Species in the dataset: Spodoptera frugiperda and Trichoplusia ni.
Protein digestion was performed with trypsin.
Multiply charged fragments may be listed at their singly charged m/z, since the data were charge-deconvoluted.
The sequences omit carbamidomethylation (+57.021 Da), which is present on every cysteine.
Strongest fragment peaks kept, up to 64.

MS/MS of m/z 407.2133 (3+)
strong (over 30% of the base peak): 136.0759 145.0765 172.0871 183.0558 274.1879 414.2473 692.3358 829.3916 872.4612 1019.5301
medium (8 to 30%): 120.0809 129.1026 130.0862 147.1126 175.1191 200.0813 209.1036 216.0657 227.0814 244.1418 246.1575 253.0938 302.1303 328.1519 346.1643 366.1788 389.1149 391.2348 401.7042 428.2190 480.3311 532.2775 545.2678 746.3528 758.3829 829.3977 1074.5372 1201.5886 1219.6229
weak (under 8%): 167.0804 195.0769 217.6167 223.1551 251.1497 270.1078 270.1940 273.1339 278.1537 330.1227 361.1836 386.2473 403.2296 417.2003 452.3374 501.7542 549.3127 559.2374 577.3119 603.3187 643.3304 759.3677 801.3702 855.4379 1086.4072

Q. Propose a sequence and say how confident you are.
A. {"RSLGYDHLMK": "99%"}

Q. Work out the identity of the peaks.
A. y1-H2O = 129.1026; y1-NH3 = 130.0862; immonium Y = 136.0759; y1 = 147.1126; b2 = 244.1418; y2 = 278.1537; int DHL = 366.1788; y3 = 391.2348; b4 = 414.2473; a5 = 549.3127; b5 = 577.3119; y5 = 643.3304; b6 = 692.3358; b7 = 829.3977; precursor = 1219.6229